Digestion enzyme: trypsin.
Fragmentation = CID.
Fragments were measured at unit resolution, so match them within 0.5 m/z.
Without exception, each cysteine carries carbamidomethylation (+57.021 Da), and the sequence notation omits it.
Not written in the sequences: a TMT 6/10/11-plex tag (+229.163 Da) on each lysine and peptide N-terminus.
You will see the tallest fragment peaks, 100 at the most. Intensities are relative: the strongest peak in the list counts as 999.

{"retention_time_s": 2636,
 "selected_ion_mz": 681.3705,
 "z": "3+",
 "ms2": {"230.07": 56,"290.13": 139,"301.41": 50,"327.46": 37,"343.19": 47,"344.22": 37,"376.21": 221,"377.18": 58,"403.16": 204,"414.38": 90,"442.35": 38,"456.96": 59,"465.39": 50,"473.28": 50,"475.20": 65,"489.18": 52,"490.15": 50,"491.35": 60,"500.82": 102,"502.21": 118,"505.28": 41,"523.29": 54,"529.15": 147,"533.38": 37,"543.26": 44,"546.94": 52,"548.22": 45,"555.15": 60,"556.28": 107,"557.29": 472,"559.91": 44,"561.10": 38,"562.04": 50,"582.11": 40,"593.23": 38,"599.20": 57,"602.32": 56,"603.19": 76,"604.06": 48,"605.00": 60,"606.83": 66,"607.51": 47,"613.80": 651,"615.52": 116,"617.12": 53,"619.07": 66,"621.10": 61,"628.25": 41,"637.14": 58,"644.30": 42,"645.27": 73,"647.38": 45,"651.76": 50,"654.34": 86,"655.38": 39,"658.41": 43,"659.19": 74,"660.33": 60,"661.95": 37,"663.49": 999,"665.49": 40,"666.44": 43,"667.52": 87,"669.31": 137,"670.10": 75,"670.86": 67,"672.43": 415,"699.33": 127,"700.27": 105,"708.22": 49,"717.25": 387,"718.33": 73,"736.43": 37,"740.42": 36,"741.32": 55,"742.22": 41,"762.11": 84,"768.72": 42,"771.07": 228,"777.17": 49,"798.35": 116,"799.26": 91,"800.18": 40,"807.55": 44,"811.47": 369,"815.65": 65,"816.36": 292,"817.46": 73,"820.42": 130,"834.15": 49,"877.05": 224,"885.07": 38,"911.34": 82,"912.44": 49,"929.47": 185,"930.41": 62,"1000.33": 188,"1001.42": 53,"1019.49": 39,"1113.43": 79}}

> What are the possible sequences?
AIDPDSGDILVNTVLDR
Confidence: 0.99

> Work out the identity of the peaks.
290.13: y2
403.16: y3
500.82: b8++
502.21: y4
529.15: b3
557.29: b9++
603.19: y5
613.80: b10++
654.34: b11-H2O++
663.49: b11++
699.33: y6-H2O
717.25: y6
718.33: y6 M+1
741.32: b5
762.11: b13-H2O++
771.07: b13++
798.35: y7-H2O
811.47: b14-H2O++
816.36: y7
817.46: y7 M+1
820.42: b14++
877.05: b15++
929.47: y8
930.41: y8 M+1
1000.33: b8
1001.42: b8 M+1
1113.43: b9

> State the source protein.
Protocadherin-7 (PCDH7, O60245), residues 583 to 599.

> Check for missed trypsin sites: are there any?
None.

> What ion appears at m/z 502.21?
Ion: y4. m/z: 502.21. Corresponds to the last 4 residues (VLDR), charge 1+.

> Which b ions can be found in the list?
b3, b5, b8, b9, b10, b11, b13, b14 and b15.